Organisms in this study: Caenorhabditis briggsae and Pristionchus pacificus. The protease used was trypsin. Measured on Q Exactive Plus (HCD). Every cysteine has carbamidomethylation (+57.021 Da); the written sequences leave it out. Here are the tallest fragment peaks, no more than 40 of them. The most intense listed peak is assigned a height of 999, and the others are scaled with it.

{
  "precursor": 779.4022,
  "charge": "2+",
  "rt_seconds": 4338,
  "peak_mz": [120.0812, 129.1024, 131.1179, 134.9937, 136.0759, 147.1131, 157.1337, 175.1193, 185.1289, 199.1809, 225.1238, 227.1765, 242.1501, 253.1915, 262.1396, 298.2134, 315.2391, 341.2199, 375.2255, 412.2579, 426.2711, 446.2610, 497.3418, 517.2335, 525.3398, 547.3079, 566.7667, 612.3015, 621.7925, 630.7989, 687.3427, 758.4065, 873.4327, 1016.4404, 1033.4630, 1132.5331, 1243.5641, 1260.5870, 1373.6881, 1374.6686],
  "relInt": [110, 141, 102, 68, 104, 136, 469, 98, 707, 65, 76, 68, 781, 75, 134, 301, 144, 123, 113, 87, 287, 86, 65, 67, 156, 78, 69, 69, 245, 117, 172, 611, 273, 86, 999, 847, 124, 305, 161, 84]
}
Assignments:
147.11,y1+ +K
262.14,y2+ +D
375.23,y3+ +L
446.26,y4+ +A
547.31,y5+ +T
758.41,y7+ +PN
873.43,y8+ +D
1033.46,y9+ +C
517.23,y9++
1132.53,y10+ +V
566.77,y10++
1260.59,y11+ +Q
630.80,y11++
1373.69,y12+ +L
687.34,y12++
185.13,b2+ +AI
298.21,b3+ +L
426.27,b4+ +Q
525.34,b5+ +V
129.10,y1-H2O+
1016.44,y9-NH3+
1243.56,y11-NH3+
621.79,y11-H2O++
157.13,a2+
497.34,a5+
199.18,int. IL-CO
227.18,int. IL
242.15,int. LQ
341.22,int. LQV
612.30,int. PNTALD
Peptide matches: {"AILQVCDPNTALDK": 0.99}
Molecular formula: C66H112N18O23S; Calculated mass: 1556.7868 Da; Mass error: +1.9 ppm; Matched intensity: 89%; Bond coverage: 11 of 13; Protein's organism: Pristionchus pacificus; Measured neutral mass: 1556.790 Da